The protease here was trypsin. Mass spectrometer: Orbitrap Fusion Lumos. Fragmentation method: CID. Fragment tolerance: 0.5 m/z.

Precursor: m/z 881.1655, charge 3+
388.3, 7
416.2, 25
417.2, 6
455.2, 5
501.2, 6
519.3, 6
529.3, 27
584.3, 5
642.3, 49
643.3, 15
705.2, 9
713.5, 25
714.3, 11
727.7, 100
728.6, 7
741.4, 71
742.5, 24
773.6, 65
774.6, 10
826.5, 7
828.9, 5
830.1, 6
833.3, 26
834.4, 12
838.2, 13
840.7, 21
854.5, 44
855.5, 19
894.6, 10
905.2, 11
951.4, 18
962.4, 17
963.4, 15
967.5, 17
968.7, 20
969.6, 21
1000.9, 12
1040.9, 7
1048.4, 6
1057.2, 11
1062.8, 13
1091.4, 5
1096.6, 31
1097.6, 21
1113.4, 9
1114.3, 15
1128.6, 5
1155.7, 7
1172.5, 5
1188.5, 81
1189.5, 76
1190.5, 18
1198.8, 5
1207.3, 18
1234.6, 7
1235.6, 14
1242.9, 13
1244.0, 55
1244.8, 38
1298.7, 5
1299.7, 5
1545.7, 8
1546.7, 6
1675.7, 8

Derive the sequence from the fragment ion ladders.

From precursor m/z 881.1655 and charge 3+, the neutral mass comes to 2640.475 Da.

The y ladder begins at 19.018 (water plus a proton) and is read from the C-terminus:
y? 519.3: +500.3 = a stretch of undetermined residues
y? 705.2: +185.9 = W
y? 833.3: +128.1 = Q
y? 962.4: +129.1 = E
y? 1091.4: +129.0 = E
y? 1188.5: +97.1 = P
y? 1545.7: +357.2 = K(+229.16)
The last y ion falls 1095.8 short of MH+, which corresponds to a stretch of undetermined residues

From the N-terminus, the b series, with one proton (1.007) as its origin:
b? 416.2: +415.2 = a gap that fits W, or A + D, or E + G, or S + V, after taking off the terminal +229.16 (order open)
b? 529.3: +113.1 = L/I
b? 642.3: +113.0 = L/I
b? 741.4: +99.1 = V
b? 854.5: +113.1 = L/I
b? 967.5: +113.0 = L/I
b? 1096.6: +129.1 = E

Result: [gap 415.2]LLVLLEK(tmt)PEEQW[gap 500.3], incomplete where a mass is shown. I and L are not distinguished.

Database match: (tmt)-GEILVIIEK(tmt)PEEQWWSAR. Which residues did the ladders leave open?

415.2 = (tmt)-GE (calculated 415.227)
500.3 = WSAR (calculated 500.250)
Its calculated mass is 2640.468 Da, and the precursor gives 2640.475.

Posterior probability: 0.99
Peak labels:
* 519.3 = y4
* 705.2 = y5
* 833.3 = y6
* 962.4 = y7
* 1091.4 = y8
* 1188.5 = y9
* 1545.7 = y10
* 773.6 = y10++
* 838.2 = y11++
* 894.6 = y12++
* 951.4 = y13++
* 1000.9 = y14++
* 1057.2 = y15++
* 1113.4 = y16++
* 416.2 = b2
* 529.3 = b3
* 642.3 = b4
* 741.4 = b5
* 854.5 = b6
* 967.5 = b7
* 1096.6 = b8
* 727.7 = b9++
* 840.7 = b11++
* 905.2 = b12++
* 1198.8 = b16++
* 1234.6 = b17++
* 828.9 = y11-H2O++
* 388.3 = a2
* 713.5 = a5
* 826.5 = a6
* 643.3 = b4 iso1
* 742.5 = b5 iso1
* 834.4 = y6 iso1
* 855.5 = b6 iso1
* 1097.6 = b8 iso1
* 1189.5 = y9 iso1
* 1546.7 = y10 iso1